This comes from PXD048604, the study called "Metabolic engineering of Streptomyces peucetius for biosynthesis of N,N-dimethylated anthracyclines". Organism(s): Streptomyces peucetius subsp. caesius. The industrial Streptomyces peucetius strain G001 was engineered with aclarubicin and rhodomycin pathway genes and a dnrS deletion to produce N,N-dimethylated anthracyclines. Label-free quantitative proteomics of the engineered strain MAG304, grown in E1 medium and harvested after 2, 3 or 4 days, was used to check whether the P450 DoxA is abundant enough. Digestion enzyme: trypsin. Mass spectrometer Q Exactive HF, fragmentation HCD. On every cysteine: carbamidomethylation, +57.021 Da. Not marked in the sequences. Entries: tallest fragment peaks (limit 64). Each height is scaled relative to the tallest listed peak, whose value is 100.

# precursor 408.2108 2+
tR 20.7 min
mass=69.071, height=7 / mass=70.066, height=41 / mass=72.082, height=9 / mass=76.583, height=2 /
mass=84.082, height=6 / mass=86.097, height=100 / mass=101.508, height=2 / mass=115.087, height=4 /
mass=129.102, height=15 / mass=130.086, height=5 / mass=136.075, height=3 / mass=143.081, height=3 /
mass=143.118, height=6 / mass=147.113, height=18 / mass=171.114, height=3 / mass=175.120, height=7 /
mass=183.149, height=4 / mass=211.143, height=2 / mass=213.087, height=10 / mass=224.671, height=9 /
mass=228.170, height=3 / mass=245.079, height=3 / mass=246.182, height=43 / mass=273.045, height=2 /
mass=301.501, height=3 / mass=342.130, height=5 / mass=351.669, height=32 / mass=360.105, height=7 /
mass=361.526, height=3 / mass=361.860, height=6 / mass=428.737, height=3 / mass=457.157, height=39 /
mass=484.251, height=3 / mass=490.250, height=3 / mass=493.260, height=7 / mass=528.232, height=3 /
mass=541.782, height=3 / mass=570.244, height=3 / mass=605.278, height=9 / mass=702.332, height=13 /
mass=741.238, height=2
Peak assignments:
147.11,y1 +K
246.18,y2 +V
490.25,y4 +ED
605.28,y5 +D
702.33,y6 +P
351.67,y6++
211.14,b2 +IP
570.24,b5 +DED
129.10,y1-H2O
130.09,y1-NH3
228.17,y2-H2O
183.15,a2
213.09,internal PD
245.08,internal DE
342.13,internal PDE
360.11,internal DED
457.16,internal PDED
70.07,imm P
72.08,imm V
84.08,imm K-NH3
86.10,imm L/I
Sequence: IPDEDVK
Probability correct: 0.99
Not ruled out: nothing close
Modifications: none; Chemical formula: C35H58N8O14; Intensity explained: 82%; Protein's organism: Streptomyces peucetius; Measured neutral mass: 814.407 Da; Order not fixed by the main ion series: E4-D5